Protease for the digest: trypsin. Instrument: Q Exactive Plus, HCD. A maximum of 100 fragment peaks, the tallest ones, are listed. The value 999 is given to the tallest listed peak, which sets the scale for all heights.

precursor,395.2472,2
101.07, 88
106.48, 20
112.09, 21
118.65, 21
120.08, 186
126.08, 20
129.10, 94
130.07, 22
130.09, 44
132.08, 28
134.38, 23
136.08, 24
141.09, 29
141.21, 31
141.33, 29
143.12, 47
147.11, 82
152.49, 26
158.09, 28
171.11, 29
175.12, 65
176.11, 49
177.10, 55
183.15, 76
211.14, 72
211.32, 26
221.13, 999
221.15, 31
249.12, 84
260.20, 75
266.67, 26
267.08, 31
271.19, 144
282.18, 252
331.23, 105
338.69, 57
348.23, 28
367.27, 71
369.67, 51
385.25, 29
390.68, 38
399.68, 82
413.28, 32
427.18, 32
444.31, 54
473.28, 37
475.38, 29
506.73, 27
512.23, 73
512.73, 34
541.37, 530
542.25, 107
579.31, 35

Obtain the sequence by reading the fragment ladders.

For precursor m/z 395.2472 and charge 2+: neutral mass 788.480 Da.

Stepping through the y ions from the C-terminus, beginning from water plus a proton (19.018):
y1 147.11: +128.09 = K
y2 260.20: +113.09 = L/I
y3 331.23: +71.03 = A
y4 444.31: +113.08 = L/I
y5 541.37: +97.06 = P
Spacing between the final y ion and MH+: 248.12 = a gap consistent with F + T

So far the sequence reads {248.12}PLALK, with masses in place of the unread parts. L = Leu or Ile.

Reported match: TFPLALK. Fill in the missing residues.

248.12: TF, 248.116 by calculation
Whole peptide: calculated 788.480 Da, measured 788.480.

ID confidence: 0.98
Explained peaks:
221.13	a2
541.37	y5
282.18	internal-PLA
120.08	immonium F
271.19	y5^2+
331.23	y3
129.10	y1-H2O
249.12	b2
147.11	y1
183.15	internal-PL-CO
260.20	y2
211.14	internal-PL
444.31	y4
130.09	y1-NH3